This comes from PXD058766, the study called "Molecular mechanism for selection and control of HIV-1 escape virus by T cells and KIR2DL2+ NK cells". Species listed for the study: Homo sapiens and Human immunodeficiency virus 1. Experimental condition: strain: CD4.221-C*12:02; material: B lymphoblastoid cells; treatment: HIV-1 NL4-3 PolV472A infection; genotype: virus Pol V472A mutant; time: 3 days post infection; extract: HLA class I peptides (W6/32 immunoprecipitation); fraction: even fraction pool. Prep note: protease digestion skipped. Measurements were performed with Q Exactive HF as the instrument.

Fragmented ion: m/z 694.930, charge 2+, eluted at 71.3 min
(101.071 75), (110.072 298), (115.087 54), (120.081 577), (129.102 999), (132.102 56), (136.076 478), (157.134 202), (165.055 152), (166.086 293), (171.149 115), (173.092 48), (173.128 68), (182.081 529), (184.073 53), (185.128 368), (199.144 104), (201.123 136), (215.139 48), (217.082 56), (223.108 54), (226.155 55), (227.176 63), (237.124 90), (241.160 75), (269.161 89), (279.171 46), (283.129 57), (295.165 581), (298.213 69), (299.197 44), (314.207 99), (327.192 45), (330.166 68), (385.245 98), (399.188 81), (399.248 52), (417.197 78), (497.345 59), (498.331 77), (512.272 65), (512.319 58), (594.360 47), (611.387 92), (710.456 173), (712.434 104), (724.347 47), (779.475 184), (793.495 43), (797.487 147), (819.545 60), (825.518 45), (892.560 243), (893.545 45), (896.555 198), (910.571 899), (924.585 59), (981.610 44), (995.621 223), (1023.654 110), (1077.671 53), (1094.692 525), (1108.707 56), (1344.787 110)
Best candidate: VVKVANVSLLALY [confident]
Formula: C66H113N15O17 | Source protein: Small ribosomal subunit protein uS12 (RPS23, P62266) | Position in protein: 122-134 | Observed mass: 1387.845 Da | Stretches of unproven order: K3-A5
Explained peaks:
182.081 y1 +Y
295.165 y2 +L
199.144 b2 +VV
497.345 b5 +KVA
611.387 b6 +N
710.456 b7 +V
797.487 b8 +S
399.248 b8++
910.571 b9 +L
1023.654 b10 +L
1094.692 b11 +A
594.360 b6-NH3
779.475 b8-H2O
892.560 b9-H2O
893.545 b9-NH3
1077.671 b11-NH3
171.149 a2
157.134 LA-CO internal
173.128 SL-CO internal
185.128 LA internal
201.123 SL internal
227.176 LL internal
298.213 LLA internal
314.207 SLL internal
385.245 SLLA internal
136.076 Imm-Y